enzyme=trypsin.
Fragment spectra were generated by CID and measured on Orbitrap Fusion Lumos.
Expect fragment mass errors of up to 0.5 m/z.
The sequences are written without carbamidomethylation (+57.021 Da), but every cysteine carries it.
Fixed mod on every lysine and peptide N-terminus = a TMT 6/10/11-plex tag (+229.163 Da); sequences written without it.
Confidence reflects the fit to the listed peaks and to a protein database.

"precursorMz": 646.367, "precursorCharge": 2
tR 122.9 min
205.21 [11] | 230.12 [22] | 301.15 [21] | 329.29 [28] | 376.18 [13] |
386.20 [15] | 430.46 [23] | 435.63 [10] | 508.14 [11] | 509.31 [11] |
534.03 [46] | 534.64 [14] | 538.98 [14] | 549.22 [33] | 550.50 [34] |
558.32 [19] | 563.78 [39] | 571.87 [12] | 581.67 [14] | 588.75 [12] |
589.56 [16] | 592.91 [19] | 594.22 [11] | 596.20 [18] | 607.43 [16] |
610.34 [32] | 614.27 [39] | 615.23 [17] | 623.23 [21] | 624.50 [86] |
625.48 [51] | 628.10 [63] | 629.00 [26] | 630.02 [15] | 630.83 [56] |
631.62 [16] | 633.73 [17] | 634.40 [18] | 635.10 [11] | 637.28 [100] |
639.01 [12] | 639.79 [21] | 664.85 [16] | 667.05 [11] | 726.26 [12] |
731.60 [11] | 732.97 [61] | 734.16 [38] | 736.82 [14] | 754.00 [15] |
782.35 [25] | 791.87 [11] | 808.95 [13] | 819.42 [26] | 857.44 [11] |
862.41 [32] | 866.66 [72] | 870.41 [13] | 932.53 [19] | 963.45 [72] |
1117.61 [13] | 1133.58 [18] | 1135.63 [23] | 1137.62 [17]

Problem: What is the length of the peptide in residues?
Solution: Residue count: 11.

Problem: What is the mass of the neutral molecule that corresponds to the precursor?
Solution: 1290.719 Da, calculated as (m/z − 1.00728) × 2.

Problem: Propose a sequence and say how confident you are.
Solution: VTGAGGFLGQR (prob. 99%)

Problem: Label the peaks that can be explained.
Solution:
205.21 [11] n/a | 230.12 [22] n/a | 301.15 [21] a1 | 329.29 [28] b1 | 376.18 [13] n/a |
386.20 [15] n/a | 430.46 [23] b2 | 435.63 [10] n/a | 508.14 [11] n/a | 509.31 [11] n/a |
534.03 [46] n/a | 534.64 [14] n/a | 538.98 [14] n/a | 549.22 [33] n/a | 550.50 [34] n/a |
558.32 [19] b4 | 563.78 [39] n/a | 571.87 [12] n/a | 581.67 [14] n/a | 588.75 [12] n/a |
589.56 [16] n/a | 592.91 [19] n/a | 594.22 [11] n/a | 596.20 [18] n/a | 607.43 [16] n/a |
610.34 [32] n/a | 614.27 [39] n/a | 615.23 [17] n/a | 623.23 [21] n/a | 624.50 [86] n/a |
625.48 [51] n/a | 628.10 [63] n/a | 629.00 [26] n/a | 630.02 [15] n/a | 630.83 [56] n/a |
631.62 [16] n/a | 633.73 [17] n/a | 634.40 [18] n/a | 635.10 [11] n/a | 637.28 [100] precursor-18^2+ |
639.01 [12] n/a | 639.79 [21] n/a | 664.85 [16] n/a | 667.05 [11] n/a | 726.26 [12] n/a |
731.60 [11] n/a | 732.97 [61] n/a | 734.16 [38] n/a | 736.82 [14] n/a | 754.00 [15] n/a |
782.35 [25] n/a | 791.87 [11] n/a | 808.95 [13] n/a | 819.42 [26] b7 | 857.44 [11] n/a |
862.41 [32] y9 | 866.66 [72] n/a | 870.41 [13] n/a | 932.53 [19] b8 | 963.45 [72] y10 |
1117.61 [13] b10 | 1133.58 [18] n/a | 1135.63 [23] n/a | 1137.62 [17] n/a

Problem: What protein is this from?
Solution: 3 beta-hydroxysteroid dehydrogenase/Delta 5-->4-isomerase type 4 (Hsd3b6, Q62878), residues 8 to 18; the same sequence is also encoded elsewhere (other genes: 2).

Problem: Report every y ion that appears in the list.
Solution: y9 and y10.